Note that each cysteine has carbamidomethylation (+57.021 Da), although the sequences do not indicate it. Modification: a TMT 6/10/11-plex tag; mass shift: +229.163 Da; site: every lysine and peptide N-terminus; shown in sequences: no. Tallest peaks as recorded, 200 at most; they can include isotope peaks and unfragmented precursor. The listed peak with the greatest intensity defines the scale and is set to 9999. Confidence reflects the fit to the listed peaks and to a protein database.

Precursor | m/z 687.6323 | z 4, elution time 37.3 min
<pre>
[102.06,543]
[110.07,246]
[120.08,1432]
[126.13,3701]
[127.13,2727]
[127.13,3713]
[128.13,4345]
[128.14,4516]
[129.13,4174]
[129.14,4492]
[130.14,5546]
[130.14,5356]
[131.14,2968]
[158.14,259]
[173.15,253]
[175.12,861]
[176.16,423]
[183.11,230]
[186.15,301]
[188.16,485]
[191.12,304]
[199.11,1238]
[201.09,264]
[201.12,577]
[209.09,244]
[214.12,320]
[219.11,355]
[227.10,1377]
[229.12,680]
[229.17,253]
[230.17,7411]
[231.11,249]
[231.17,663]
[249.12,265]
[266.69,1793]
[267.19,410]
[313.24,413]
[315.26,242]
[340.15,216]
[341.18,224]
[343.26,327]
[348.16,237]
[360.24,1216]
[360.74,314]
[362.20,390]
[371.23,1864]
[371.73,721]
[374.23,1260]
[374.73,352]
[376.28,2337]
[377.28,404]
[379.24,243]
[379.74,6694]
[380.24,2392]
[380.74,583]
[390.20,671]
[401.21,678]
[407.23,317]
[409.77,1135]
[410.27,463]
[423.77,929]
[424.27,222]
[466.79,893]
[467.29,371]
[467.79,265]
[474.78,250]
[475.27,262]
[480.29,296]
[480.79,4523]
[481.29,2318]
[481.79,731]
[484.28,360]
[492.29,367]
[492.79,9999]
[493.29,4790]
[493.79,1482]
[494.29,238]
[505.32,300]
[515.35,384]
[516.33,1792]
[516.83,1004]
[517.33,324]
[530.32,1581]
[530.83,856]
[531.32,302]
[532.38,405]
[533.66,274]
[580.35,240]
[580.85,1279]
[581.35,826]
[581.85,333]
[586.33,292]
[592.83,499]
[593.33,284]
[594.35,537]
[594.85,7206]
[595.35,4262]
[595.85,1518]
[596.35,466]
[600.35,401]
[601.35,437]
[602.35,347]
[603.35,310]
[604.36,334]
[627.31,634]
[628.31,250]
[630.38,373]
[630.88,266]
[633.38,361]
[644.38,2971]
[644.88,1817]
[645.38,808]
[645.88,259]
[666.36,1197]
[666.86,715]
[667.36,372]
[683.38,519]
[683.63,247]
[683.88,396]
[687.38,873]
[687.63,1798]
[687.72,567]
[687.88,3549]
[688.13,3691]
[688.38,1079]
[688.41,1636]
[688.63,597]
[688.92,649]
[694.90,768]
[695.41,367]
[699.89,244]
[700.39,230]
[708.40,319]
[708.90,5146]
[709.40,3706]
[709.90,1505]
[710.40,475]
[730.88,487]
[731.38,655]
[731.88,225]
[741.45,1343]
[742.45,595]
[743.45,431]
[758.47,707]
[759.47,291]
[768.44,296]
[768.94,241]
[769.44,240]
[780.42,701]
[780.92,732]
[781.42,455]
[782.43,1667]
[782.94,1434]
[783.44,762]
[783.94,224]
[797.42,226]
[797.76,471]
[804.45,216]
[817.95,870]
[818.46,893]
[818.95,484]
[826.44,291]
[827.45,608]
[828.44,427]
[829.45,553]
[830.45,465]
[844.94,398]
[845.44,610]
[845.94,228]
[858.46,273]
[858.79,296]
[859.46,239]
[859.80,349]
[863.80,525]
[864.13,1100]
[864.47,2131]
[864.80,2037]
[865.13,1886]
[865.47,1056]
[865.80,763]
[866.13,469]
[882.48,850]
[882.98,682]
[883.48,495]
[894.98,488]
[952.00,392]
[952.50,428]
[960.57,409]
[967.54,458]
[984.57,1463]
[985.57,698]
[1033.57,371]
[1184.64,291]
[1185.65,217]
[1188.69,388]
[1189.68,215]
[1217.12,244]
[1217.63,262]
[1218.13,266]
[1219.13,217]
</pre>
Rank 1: CKVNVEVEFAEPEPERK (prob. 99%)
Modifications: only the fixed ones
Precursor mass error: +2.5 ppm
Bonds covered: 14 of 16
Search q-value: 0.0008
Species: Mus musculus
Neutral mass: 2746.500 Da
Order not shown by the fragments: P12-E13, P14-E15
Interpreted peaks: y1 376.28, y2 532.38, y2++ 266.69, y4 758.47, y4++ 379.74, y6 984.57, y6++ 492.79, y8 1184.64, y8++ 592.83, y9++ 666.36, y10++ 730.88, y11++ 780.42, y12++ 844.94, b1 390.20, b2++ 374.23, b3++ 423.77, b4 960.57, b4++ 480.79, b5++ 530.32, b6 1188.69, b6++ 594.85, b7++ 644.38, b8++ 708.90, b9++ 782.43, b10++ 817.95, b11++ 882.48, y2-NH3 515.35, y4-NH3 741.45, y4-NH3++ 371.23, y6-NH3 967.54, y6-NH3++ 484.28, b6-NH3++ 586.33, b8-H2O++ 699.89, a1 362.20, p-NH3++++ 683.38, p++++ 687.63, internal FA-CO 191.12, internal EP-CO 199.11, internal AE 201.09, internal VE-CO 201.12, internal EP-H2O 209.09, internal VN 214.12, internal FA 219.11, internal EP 227.10, internal VE 229.12, internal EFA 348.16, imm. E 102.06, imm. F 120.08, intact tag 230.17, tag reporter 126.13, tag reporter 127.13, tag reporter 127.13, tag reporter 128.13, tag reporter 128.14, tag reporter 129.13, tag reporter 129.14, tag reporter 130.14, tag reporter 130.14, tag reporter 131.14, intact tag iso1 231.17, y2++ iso1 267.19, y4-NH3++ iso1 371.73, b2++ iso1 374.73, y1 iso1 377.28, y4++ iso1 380.24, y4++ iso2 380.74, b3++ iso1 424.27, b4++ iso1 481.29, b4++ iso2 481.79, y6++ iso1 493.29, y6++ iso2 493.79, y6++ iso3 494.29, b5++ iso1 530.83, b5++ iso2 531.32, y8++ iso1 593.33, b6++ iso1 595.35, b6++ iso2 595.85, b6++ iso3 596.35, b7++ iso1 644.88, b7++ iso2 645.38, y9++ iso1 666.86, y9++ iso2 667.36, p-NH3++++ iso1 683.63, p-NH3++++ iso2 683.88, p++++ iso1 687.88, p++++ iso2 688.13, b8-H2O++ iso1 700.39, b8++ iso1 709.40, b8++ iso2 709.90, b8++ iso3 710.40, y10++ iso1 731.38, y10++ iso2 731.88, y4-NH3 iso1 742.45, y4-NH3 iso2 743.45, y4 iso1 759.47, y11++ iso1 780.92, y11++ iso2 781.42, b9++ iso1 782.94, b9++ iso2 783.44, b9++ iso3 783.94, b10++ iso1 818.46, b10++ iso2 818.95, y12++ iso1 845.44, y12++ iso2 845.94, b11++ iso1 882.98, b11++ iso2 883.48, y6 iso1 985.57, y8 iso1 1185.65, b6 iso1 1189.68

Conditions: The sample comes from Mus musculus. Sample conditions: strain: C57BL/6 background; material: tibialis anterior muscle; health: mixed: healthy and Duchenne muscular dystrophy models; time: 80 weeks of age; multiplexed genotypes: wild type, mdx, mdx52 (3 mice each); fraction: IEF fraction 66. The protease here was trypsin. Acquired on Q Exactive with HCD.